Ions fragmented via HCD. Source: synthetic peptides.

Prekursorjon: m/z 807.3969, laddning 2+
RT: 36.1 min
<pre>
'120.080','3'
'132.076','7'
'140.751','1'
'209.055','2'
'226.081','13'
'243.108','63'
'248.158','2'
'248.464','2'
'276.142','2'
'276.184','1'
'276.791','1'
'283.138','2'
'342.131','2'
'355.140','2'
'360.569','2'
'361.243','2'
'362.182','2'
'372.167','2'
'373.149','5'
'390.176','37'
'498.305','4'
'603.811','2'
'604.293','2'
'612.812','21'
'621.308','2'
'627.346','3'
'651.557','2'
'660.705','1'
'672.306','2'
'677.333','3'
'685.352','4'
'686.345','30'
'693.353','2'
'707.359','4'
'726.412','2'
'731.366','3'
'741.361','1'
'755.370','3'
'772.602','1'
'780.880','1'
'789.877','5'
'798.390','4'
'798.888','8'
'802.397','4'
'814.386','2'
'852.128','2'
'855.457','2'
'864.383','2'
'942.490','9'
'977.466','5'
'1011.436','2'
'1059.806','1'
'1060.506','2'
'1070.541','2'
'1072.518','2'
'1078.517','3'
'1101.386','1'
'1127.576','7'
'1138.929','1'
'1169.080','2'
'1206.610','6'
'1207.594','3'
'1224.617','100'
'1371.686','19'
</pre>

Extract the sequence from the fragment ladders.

The precursor appears at m/z 807.3969 with charge 2+; its neutral mass is 1612.779 Da.

y ladder from the C-terminus, baseline water + proton = 19.018:
y2 248.158: +229.140 = tentatively K + T, order unknown
y3 361.243: +113.085 = L/I
y4 498.305: +137.062 = H
y5 627.346: +129.041 = E
y6 726.412: +99.066 = V
y7 855.457: +129.045 = E
y8 942.490: +87.033 = S
y9 1070.541: +128.051 = Q
y10 1127.576: +57.035 = G
y11 1224.617: +97.041 = P
y12 1371.686: +147.069 = F
Delta (MH+ - last y): 242.10 = tentatively N + Q, order unknown

b series from the N-terminal end, starting value H+ (1.007):
b2 243.108: +242.101 = tentatively N + Q, order unknown
b3 390.176: +147.068 = F
b ion 672.306: +282.130 = an unresolved gap

Together the steps give [gap 242.101]FPGQSEVEHL[gap 229.140], with each open stretch written as its mass. Read L as L or I.

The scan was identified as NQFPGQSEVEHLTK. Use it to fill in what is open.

The gap of 242.101 is NQ, calculated 242.102.
The gap of 229.140 is TK, calculated 229.143.
Peptide mass: 1612.785 Da (calculated).

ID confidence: 99%
Peak identities:
mz,ion
1224.617,y11
243.108,b2
390.176,b3
686.345,y12^2
612.812,y11^2
1371.686,y12
226.081,b2-17
942.490,y8
798.888,p-17^2
1127.576,y10
1206.610,y11-18
373.149,b3-17
798.390,p-18^2
498.305,y4
120.080,Imm-F
677.333,y12-18^2
1207.594,y11-17
627.346,y5
248.158,y2
726.412,y6
361.243,y3
603.811,y11-18^2
283.138,internal PGQ
672.306,b6
855.457,y7
372.167,b3-18
1070.541,y9
604.293,y11-17^2
362.182,a3
741.361,y13-18^2